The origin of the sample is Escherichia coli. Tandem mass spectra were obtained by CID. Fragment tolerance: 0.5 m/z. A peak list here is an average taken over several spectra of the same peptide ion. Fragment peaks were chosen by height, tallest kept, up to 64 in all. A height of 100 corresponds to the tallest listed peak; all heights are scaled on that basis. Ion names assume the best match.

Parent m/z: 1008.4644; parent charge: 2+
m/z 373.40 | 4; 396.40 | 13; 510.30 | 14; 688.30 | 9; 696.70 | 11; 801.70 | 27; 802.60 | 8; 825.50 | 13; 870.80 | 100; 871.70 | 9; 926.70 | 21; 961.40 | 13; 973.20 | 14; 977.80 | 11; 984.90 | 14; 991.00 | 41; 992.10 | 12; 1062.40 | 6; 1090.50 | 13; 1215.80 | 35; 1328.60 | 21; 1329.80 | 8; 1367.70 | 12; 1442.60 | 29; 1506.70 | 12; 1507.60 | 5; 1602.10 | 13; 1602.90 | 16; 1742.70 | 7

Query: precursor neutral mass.
Applying (m/z − 1.00728) × 2 yields 2014.914 Da.

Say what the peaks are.
373.40,y3
510.30,y4
696.70,y5
825.50,y6
926.70,y7
1215.80,y9
1328.60,y10
1442.60,y11
1602.90,y12
870.80,y13++
688.30,b5
961.40,b7
1090.50,b8
1506.70,b11
1742.70,b13
396.40,b3-H2O
1062.40,a8
801.70,b6 or y12++
1507.60,b11 isotope

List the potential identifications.
YLHC[Carbamidomethyl]NLC[Carbamidomethyl]ETEWHVVR (firm)

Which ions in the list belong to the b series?
b5, b7, b8, b11 and b13.

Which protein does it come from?
Protein FdhE (fdhE, P13024), residues 212 to 226.